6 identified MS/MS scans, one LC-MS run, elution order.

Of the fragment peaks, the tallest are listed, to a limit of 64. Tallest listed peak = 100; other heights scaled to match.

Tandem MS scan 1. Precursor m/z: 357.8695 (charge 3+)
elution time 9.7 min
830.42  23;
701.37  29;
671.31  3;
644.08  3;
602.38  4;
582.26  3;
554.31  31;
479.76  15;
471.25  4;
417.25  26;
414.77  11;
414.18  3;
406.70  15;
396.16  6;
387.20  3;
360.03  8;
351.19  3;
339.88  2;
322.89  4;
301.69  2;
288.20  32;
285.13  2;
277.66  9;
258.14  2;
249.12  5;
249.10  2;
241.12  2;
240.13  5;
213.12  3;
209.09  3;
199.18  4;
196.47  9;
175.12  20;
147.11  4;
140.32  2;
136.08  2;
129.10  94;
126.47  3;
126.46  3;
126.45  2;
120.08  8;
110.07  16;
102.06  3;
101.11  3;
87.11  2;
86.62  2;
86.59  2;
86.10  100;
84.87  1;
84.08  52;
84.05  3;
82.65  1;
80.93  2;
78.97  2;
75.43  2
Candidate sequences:
* LKEFHELR (near certain)
Formula: C49H78N14O13; Calculated monoisotopic mass: 1070.5873 Da; Protein's organism: Sordaria macrospora
Peaks accounted for:
830.42  23 <y6>;
701.37  29 <y5>;
671.31  3 <none>;
644.08  3 <none>;
602.38  4 <none>;
582.26  3 <none>;
554.31  31 <y4>;
479.76  15 <y7++>;
471.25  4 <y7-NH3++>;
417.25  26 <y3>;
414.77  11 <none>;
414.18  3 <EFH internal>;
406.70  15 <y6-H2O++>;
396.16  6 <none>;
387.20  3 <none>;
360.03  8 <none>;
351.19  3 <y5++>;
339.88  2 <none>;
322.89  4 <none>;
301.69  2 <none>;
288.20  32 <y2>;
285.13  2 <FH internal>;
277.66  9 <y4++>;
258.14  2 <KE internal>;
249.12  5 <none>;
249.10  2 <none>;
241.12  2 <none>;
240.13  5 <KE-H2O internal>;
213.12  3 <none>;
209.09  3 <none>;
199.18  4 <none>;
196.47  9 <none>;
175.12  20 <y1>;
147.11  4 <none>;
140.32  2 <none>;
136.08  2 <none>;
129.10  94 <none>;
126.47  3 <none>;
126.46  3 <none>;
126.45  2 <none>;
120.08  8 <imm. F>;
110.07  16 <imm. H>;
102.06  3 <imm. E>;
101.11  3 <imm. K>;
87.11  2 <none>;
86.62  2 <none>;
86.59  2 <none>;
86.10  100 <imm. L/I>;
84.87  1 <none>;
84.08  52 <imm. K-NH3>;
84.05  3 <imm. E-H2O>;
82.65  1 <none>;
80.93  2 <none>;
78.97  2 <none>;
75.43  2 <none>

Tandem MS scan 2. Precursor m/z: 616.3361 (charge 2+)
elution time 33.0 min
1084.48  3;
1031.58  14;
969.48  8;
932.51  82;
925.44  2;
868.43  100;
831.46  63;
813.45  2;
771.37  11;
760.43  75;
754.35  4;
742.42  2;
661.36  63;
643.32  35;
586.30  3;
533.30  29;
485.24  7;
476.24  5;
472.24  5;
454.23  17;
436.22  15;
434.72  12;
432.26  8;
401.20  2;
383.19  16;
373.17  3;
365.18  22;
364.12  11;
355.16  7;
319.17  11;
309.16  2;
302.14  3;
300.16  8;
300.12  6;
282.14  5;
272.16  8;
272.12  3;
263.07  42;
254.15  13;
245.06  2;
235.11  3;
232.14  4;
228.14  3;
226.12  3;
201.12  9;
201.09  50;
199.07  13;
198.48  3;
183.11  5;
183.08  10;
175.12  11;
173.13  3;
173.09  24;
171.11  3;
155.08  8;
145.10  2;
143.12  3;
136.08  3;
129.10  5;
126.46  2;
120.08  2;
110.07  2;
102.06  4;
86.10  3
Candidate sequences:
* EAVTAVQTLSGR (near certain)
Formula: C51H90N16O19; Calculated monoisotopic mass: 1230.6568 Da; Protein's organism: Sordaria macrospora
Peaks accounted for:
1084.48  3 <none>;
1031.58  14 <y10>;
969.48  8 <none>;
932.51  82 <y9>;
925.44  2 <none>;
868.43  100 <none>;
831.46  63 <y8>;
813.45  2 <y8-H2O>;
771.37  11 <none>;
760.43  75 <y7>;
754.35  4 <none>;
742.42  2 <y7-H2O>;
661.36  63 <y6>;
643.32  35 <none>;
586.30  3 <none>;
533.30  29 <y5>;
485.24  7 <none>;
476.24  5 <none>;
472.24  5 <b5>;
454.23  17 <b5-H2O>;
436.22  15 <none>;
434.72  12 <none>;
432.26  8 <y4>;
401.20  2 <b4>;
383.19  16 <b4-H2O>;
373.17  3 <none>;
365.18  22 <none>;
364.12  11 <none>;
355.16  7 <none>;
319.17  11 <y3>;
309.16  2 <none>;
302.14  3 <none>;
300.16  8 <b3>;
300.12  6 <none>;
282.14  5 <b3-H2O>;
272.16  8 <a3>;
272.12  3 <none>;
263.07  42 <none>;
254.15  13 <none>;
245.06  2 <none>;
235.11  3 <none>;
232.14  4 <y2>;
228.14  3 <VQ internal>;
226.12  3 <none>;
201.12  9 <VT internal>;
201.09  50 <b2>;
199.07  13 <none>;
198.48  3 <none>;
183.11  5 <VT-H2O internal>;
183.08  10 <b2-H2O>;
175.12  11 <y1>;
173.13  3 <VT-CO internal>;
173.09  24 <a2>;
171.11  3 <AV internal>;
155.08  8 <none>;
145.10  2 <none>;
143.12  3 <AV-CO internal>;
136.08  3 <none>;
129.10  5 <none>;
126.46  2 <none>;
120.08  2 <none>;
110.07  2 <none>;
102.06  4 <a1>;
86.10  3 <imm. L/I>

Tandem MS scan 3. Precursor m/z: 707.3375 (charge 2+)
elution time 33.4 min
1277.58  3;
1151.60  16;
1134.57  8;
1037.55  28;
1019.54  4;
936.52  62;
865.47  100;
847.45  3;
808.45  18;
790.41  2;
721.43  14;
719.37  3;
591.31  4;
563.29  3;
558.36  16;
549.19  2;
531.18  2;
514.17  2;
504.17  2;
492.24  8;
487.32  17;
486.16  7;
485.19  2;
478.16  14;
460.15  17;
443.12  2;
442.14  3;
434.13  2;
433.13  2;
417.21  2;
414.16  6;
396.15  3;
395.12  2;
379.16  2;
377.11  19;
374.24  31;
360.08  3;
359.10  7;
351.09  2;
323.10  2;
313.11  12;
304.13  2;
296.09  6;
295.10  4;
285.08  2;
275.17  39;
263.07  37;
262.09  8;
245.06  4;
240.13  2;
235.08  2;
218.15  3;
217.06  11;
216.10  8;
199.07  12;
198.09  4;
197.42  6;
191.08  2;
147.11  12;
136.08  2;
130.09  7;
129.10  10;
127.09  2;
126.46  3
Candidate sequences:
* M(ox)DNTAGSYALVGAK (near certain)
Formula: C59H96N16O22S; Calculated monoisotopic mass: 1412.6606 Da; Protein's organism: Sordaria macrospora
Peaks accounted for:
1277.58  3 <none>;
1151.60  16 <y12>;
1134.57  8 <y12-NH3>;
1037.55  28 <y11>;
1019.54  4 <y11-H2O>;
936.52  62 <y10>;
865.47  100 <y9>;
847.45  3 <none>;
808.45  18 <y8>;
790.41  2 <none>;
721.43  14 <y7>;
719.37  3 <none>;
591.31  4 <none>;
563.29  3 <none>;
558.36  16 <y6>;
549.19  2 <b5>;
531.18  2 <b5-H2O>;
514.17  2 <none>;
504.17  2 <none>;
492.24  8 <none>;
487.32  17 <y5>;
486.16  7 <none>;
485.19  2 <none>;
478.16  14 <b4>;
460.15  17 <b4-H2O>;
443.12  2 <none>;
442.14  3 <none>;
434.13  2 <none>;
433.13  2 <none>;
417.21  2 <none>;
414.16  6 <b4-CH4SO>;
396.15  3 <none>;
395.12  2 <none>;
379.16  2 <AGSY internal>;
377.11  19 <b3>;
374.24  31 <y4>;
360.08  3 <b3-NH3>;
359.10  7 <b3-H2O>;
351.09  2 <none>;
323.10  2 <none>;
313.11  12 <b3-CH4SO>;
304.13  2 <none>;
296.09  6 <none>;
295.10  4 <none>;
285.08  2 <none>;
275.17  39 <y3>;
263.07  37 <b2>;
262.09  8 <none>;
245.06  4 <b2-H2O>;
240.13  2 <none>;
235.08  2 <a2>;
218.15  3 <y2>;
217.06  11 <none>;
216.10  8 <NT internal>;
199.07  12 <b2-CH4SO>;
198.09  4 <NT-H2O internal>;
197.42  6 <none>;
191.08  2 <none>;
147.11  12 <y1>;
136.08  2 <imm. Y>;
130.09  7 <y1-NH3>;
129.10  10 <y1-H2O>;
127.09  2 <none>;
126.46  3 <none>

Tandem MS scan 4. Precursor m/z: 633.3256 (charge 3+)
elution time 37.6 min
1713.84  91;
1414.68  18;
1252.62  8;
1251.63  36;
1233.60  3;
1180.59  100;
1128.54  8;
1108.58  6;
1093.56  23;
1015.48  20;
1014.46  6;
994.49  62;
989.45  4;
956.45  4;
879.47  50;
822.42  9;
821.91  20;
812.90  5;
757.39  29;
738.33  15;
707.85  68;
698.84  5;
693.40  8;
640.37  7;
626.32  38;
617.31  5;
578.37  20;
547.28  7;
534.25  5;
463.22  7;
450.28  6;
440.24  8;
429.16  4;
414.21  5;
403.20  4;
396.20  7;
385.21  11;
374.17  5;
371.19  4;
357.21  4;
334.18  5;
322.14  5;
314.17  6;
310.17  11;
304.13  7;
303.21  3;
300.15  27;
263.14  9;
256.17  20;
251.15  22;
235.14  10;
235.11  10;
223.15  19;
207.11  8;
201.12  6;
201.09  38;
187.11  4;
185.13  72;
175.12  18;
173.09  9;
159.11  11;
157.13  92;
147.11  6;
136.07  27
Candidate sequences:
* ALAEVYASVDGEDKFKR (near certain)
Formula: C84H132N22O28; Calculated monoisotopic mass: 1896.9581 Da; Protein's organism: Sordaria macrospora
Peaks accounted for:
1713.84  91 <y15>;
1414.68  18 <y12>;
1252.62  8 <none>;
1251.63  36 <y11>;
1233.60  3 <y11-H2O>;
1180.59  100 <y10>;
1128.54  8 <none>;
1108.58  6 <none>;
1093.56  23 <y9>;
1015.48  20 <none>;
1014.46  6 <none>;
994.49  62 <y8>;
989.45  4 <none>;
956.45  4 <none>;
879.47  50 <y7>;
822.42  9 <none>;
821.91  20 <y14++>;
812.90  5 <y14-H2O++>;
757.39  29 <y13++>;
738.33  15 <none>;
707.85  68 <y12++>;
698.84  5 <y12-H2O++>;
693.40  8 <y5>;
640.37  7 <none>;
626.32  38 <y11++>;
617.31  5 <y11-H2O++>;
578.37  20 <y4>;
547.28  7 <y9++>;
534.25  5 <none>;
463.22  7 <AEVY internal>;
450.28  6 <y3>;
440.24  8 <y7++>;
429.16  4 <none>;
414.21  5 <none>;
403.20  4 <none>;
396.20  7 <none>;
385.21  11 <b4>;
374.17  5 <none>;
371.19  4 <none>;
357.21  4 <a4>;
334.18  5 <VYA internal>;
322.14  5 <YAS internal>;
314.17  6 <LAE internal>;
310.17  11 <none>;
304.13  7 <YAS-H2O internal>;
303.21  3 <y2>;
300.15  27 <AEV internal>;
263.14  9 <VY internal>;
256.17  20 <b3>;
251.15  22 <none>;
235.14  10 <VY-CO internal>;
235.11  10 <YA internal>;
223.15  19 <none>;
207.11  8 <YA-CO internal>;
201.12  6 <none>;
201.09  38 <AE internal>;
187.11  4 <SV internal>;
185.13  72 <b2>;
175.12  18 <y1>;
173.09  9 <AE-CO internal>;
159.11  11 <SV-CO internal>;
157.13  92 <a2>;
147.11  6 <none>;
136.07  27 <none>

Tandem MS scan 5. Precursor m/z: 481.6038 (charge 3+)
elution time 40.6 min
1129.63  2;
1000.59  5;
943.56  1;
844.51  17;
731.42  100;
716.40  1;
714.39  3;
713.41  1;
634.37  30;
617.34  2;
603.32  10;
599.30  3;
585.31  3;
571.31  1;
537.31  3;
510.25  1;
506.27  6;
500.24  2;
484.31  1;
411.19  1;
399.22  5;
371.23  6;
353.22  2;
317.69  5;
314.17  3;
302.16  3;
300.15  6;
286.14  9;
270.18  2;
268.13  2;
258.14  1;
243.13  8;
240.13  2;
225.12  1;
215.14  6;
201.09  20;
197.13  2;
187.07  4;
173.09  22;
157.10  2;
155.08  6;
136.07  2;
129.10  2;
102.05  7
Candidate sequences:
* AELEGVLPPAYRK (near certain)
Formula: C66H107N17O19; Calculated monoisotopic mass: 1441.7929 Da; Protein's organism: Sordaria macrospora
Peaks accounted for:
1129.63  2 <y10>;
1000.59  5 <y9>;
943.56  1 <y8>;
844.51  17 <y7>;
731.42  100 <y6>;
716.40  1 <none>;
714.39  3 <y6-NH3>;
713.41  1 <none>;
634.37  30 <y5>;
617.34  2 <y5-NH3>;
603.32  10 <none>;
599.30  3 <b6>;
585.31  3 <PPAYR internal>;
571.31  1 <a6>;
537.31  3 <y4>;
510.25  1 <none>;
506.27  6 <none>;
500.24  2 <b5>;
484.31  1 <none>;
411.19  1 <none>;
399.22  5 <LEGV internal>;
371.23  6 <none>;
353.22  2 <none>;
317.69  5 <y5++>;
314.17  3 <b3>;
302.16  3 <none>;
300.15  6 <LEG internal>;
286.14  9 <EGV internal>;
270.18  2 <GVL internal>;
268.13  2 <EGV-H2O internal>;
258.14  1 <none>;
243.13  8 <EL internal>;
240.13  2 <none>;
225.12  1 <EL-H2O internal>;
215.14  6 <EL-CO internal>;
201.09  20 <b2>;
197.13  2 <none>;
187.07  4 <EG internal>;
173.09  22 <a2>;
157.10  2 <GV internal>;
155.08  6 <none>;
136.07  2 <imm. Y>;
129.10  2 <y1-H2O>;
102.05  7 <imm. E>

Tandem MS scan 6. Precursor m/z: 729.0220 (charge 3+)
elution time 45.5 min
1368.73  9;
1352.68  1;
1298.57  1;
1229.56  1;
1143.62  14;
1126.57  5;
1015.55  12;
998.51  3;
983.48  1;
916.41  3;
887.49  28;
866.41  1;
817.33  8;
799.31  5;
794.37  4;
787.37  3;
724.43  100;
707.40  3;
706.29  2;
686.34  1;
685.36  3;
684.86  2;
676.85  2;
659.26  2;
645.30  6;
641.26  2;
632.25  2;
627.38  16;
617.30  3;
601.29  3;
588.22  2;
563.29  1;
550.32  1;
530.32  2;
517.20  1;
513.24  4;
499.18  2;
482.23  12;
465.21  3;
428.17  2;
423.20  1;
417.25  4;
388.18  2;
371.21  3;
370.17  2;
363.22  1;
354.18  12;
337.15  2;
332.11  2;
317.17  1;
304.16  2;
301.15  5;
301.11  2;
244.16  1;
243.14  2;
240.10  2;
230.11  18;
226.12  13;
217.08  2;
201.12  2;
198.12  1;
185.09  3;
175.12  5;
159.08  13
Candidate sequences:
* SAAASEDGQPQQQYPPLIER (near certain)
Formula: C93H145N27O34; Calculated monoisotopic mass: 2184.0447 Da; Protein's organism: Sordaria macrospora
Peaks accounted for:
1368.73  9 <y11>;
1352.68  1 <none>;
1298.57  1 <b13>;
1229.56  1 <none>;
1143.62  14 <y9>;
1126.57  5 <none>;
1015.55  12 <y8>;
998.51  3 <none>;
983.48  1 <none>;
916.41  3 <none>;
887.49  28 <y7>;
866.41  1 <none>;
817.33  8 <b9>;
799.31  5 <b9-H2O>;
794.37  4 <none>;
787.37  3 <none>;
724.43  100 <y6>;
707.40  3 <y6-NH3>;
706.29  2 <none>;
686.34  1 <none>;
685.36  3 <none>;
684.86  2 <y11++>;
676.85  2 <none>;
659.26  2 <none>;
645.30  6 <PQQQY internal>;
641.26  2 <none>;
632.25  2 <b7>;
627.38  16 <y5>;
617.30  3 <none>;
601.29  3 <none>;
588.22  2 <none>;
563.29  1 <none>;
550.32  1 <none>;
530.32  2 <none>;
517.20  1 <none>;
513.24  4 <none>;
499.18  2 <none>;
482.23  12 <QPQQ internal>;
465.21  3 <none>;
428.17  2 <none>;
423.20  1 <none>;
417.25  4 <y3>;
388.18  2 <b5>;
371.21  3 <none>;
370.17  2 <b5-H2O>;
363.22  1 <none>;
354.18  12 <QPQ internal>;
337.15  2 <none>;
332.11  2 <SED internal>;
317.17  1 <none>;
304.16  2 <y2>;
301.15  5 <b4>;
301.11  2 <DGQ internal>;
244.16  1 <none>;
243.14  2 <none>;
240.10  2 <none>;
230.11  18 <b3>;
226.12  13 <QP internal>;
217.08  2 <SE internal>;
201.12  2 <none>;
198.12  1 <QP-CO internal>;
185.09  3 <none>;
175.12  5 <y1>;
159.08  13 <b2>

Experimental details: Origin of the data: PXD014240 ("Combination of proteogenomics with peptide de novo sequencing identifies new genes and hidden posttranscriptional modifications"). Species of origin: Sordaria macrospora. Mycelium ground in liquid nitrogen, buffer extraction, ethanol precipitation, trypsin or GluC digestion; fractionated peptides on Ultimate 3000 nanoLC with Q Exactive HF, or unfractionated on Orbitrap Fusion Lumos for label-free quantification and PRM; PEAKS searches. Sample details: strain: R19027 (wild type); genotype: wild type; genome: PRJNA391581; material: mycelium; time: 7 days; medium: BMM liquid medium; method: trypsin digestion, pH 8. The sample was digested using trypsin.